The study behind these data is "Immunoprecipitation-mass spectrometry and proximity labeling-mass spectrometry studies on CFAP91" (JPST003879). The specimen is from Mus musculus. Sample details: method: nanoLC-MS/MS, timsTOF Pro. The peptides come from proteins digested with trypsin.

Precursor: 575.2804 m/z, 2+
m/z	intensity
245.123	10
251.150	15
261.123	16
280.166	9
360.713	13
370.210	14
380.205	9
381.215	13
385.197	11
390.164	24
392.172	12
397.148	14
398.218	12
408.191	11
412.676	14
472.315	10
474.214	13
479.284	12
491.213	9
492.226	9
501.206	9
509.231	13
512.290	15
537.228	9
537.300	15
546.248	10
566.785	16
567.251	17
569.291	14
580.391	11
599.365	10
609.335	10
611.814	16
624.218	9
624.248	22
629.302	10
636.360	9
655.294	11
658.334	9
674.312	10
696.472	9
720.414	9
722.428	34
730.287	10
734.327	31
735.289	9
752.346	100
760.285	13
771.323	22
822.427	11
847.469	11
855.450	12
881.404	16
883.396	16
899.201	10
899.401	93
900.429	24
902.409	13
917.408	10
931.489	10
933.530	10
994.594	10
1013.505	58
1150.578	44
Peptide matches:
  HLFPYEESK (confidence 0.99)
Formula: C54H76N12O16; Share of listed intensity explained: 24%; Source protein: HDGF like 1 (Hdgfl1, Q2VPR5); Protein positions: 55-63; Protein's organism: Mus musculus; Neutral mass: 1148.546 Da; Order not fixed by the main ion series: H1-L2, E6-K9
Identified fragments:
245.123	10	unassigned
251.150	15	b2
261.123	16	unassigned
280.166	9	unassigned
360.713	13	unassigned
370.210	14	unassigned
380.205	9	b3-H2O
381.215	13	unassigned
385.197	11	unassigned
390.164	24	internal-PYE
392.172	12	unassigned
397.148	14	unassigned
398.218	12	b3
408.191	11	internal-FPY
412.676	14	unassigned
472.315	10	unassigned
474.214	13	y4-H2O
479.284	12	unassigned
491.213	9	unassigned
492.226	9	y4
501.206	9	unassigned
509.231	13	unassigned
512.290	15	unassigned
537.228	9	unassigned
537.300	15	unassigned
546.248	10	unassigned
566.785	16	unassigned
567.251	17	unassigned
569.291	14	unassigned
580.391	11	unassigned
599.365	10	unassigned
609.335	10	unassigned
611.814	16	unassigned
624.218	9	unassigned
624.248	22	unassigned
629.302	10	unassigned
636.360	9	unassigned
655.294	11	y5
658.334	9	b5
674.312	10	unassigned
696.472	9	unassigned
720.414	9	unassigned
722.428	34	unassigned
730.287	10	unassigned
734.327	31	y6-H2O
735.289	9	unassigned
752.346	100	y6
760.285	13	unassigned
771.323	22	unassigned
822.427	11	unassigned
847.469	11	unassigned
855.450	12	unassigned
881.404	16	y7-H2O
883.396	16	unassigned
899.201	10	unassigned
899.401	93	unassigned
900.429	24	unassigned
902.409	13	unassigned
917.408	10	unassigned
931.489	10	unassigned
933.530	10	unassigned
994.594	10	unassigned
1013.505	58	unassigned
1150.578	44	unassigned